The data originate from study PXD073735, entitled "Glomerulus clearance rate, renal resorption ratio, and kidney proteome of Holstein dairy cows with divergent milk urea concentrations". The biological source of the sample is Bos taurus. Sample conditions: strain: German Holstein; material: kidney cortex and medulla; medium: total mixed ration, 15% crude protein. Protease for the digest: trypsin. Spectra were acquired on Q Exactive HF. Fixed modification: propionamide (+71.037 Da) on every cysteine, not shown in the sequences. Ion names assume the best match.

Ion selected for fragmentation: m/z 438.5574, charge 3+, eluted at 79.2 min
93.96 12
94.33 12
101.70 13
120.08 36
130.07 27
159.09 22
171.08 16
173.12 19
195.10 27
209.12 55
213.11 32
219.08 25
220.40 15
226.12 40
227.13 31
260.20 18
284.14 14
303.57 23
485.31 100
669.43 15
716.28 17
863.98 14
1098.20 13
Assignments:
* 260.20 = y2 +LK
* 485.31 = y4 +PQ
* 669.43 = y6 +AL
* 716.28 = b6
* 219.08 = a2
* 159.09 = imm W
Top candidate: DMDPWALPQLK
Posterior probability: 90%
PTMs: none
Chemical formula: C60H92N14O17S
Mass error: +1.4 ppm
Protein match: Solute carrier family 34 member 3 (SLC34A3, G3MXY5)
Neutral mass: 1312.650 Da
Order taken from the database: D1-W5, P8-Q9, L10-K11